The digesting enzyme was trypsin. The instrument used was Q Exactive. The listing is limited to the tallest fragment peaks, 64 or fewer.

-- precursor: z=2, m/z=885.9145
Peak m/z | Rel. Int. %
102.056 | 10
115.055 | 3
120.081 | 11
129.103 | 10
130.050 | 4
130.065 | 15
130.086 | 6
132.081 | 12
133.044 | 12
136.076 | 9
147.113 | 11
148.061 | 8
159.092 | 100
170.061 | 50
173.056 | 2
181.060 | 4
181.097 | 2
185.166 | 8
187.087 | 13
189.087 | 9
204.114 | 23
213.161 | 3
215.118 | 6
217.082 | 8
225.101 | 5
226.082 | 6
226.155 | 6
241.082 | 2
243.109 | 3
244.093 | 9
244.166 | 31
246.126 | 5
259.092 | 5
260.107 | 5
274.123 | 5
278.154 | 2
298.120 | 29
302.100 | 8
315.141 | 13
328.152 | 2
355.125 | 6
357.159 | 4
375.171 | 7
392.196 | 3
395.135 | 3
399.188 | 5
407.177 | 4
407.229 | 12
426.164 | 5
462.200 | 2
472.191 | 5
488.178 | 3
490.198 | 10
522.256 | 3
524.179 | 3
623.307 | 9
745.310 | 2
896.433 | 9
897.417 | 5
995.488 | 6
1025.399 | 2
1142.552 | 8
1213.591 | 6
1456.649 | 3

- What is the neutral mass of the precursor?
  M = (m/z − 1.00728) × 2 = 1769.814 Da.

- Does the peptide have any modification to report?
  Affirmative: carbamidomethylation on C8.

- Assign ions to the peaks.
  147.113 [y1], 244.166 [y2], 407.229 [y3], 522.256 [y4], 623.307 [y5], 995.488 [y8], 1142.552 [y9], 1213.591 [y10], 315.141 [b2], 129.103 [y1-H2O], 130.086 [y1-NH3], 226.155 [y2-H2O], 298.120 [b2-NH3], 189.087 [internal-TD-CO], 217.082 [internal-TD], 226.082 [internal-NE-H2O], 243.109 [internal-QN], 244.093 [internal-NE], 246.126 [internal-C[Carbamidomethyl]L-CO], 260.107 [internal-VC[Carbamidomethyl]], 274.123 [internal-C[Carbamidomethyl]L], 357.159 [internal-C[Carbamidomethyl]LT-H2O], 375.171 [internal-C[Carbamidomethyl]LT], 407.177 [internal-FVC[Carbamidomethyl]], 462.200 [internal-NEAF], 490.198 [internal-C[Carbamidomethyl]LTD], 102.056 [immonium E], 120.081 [immonium F], 133.044 [immonium C(cam)], 136.076 [immonium Y], 159.092 [immonium W]

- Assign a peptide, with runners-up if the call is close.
  1) WQNEAFVC[Carbamidomethyl]LTDYPK, probability 99%

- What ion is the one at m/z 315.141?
  The signal at m/z 315.141 corresponds to b2, namely the first 2 residues (WQ), charge 1+.

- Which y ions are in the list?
  y1, y2, y3, y4, y5, y8, y9 and y10.

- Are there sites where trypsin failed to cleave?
  It has none.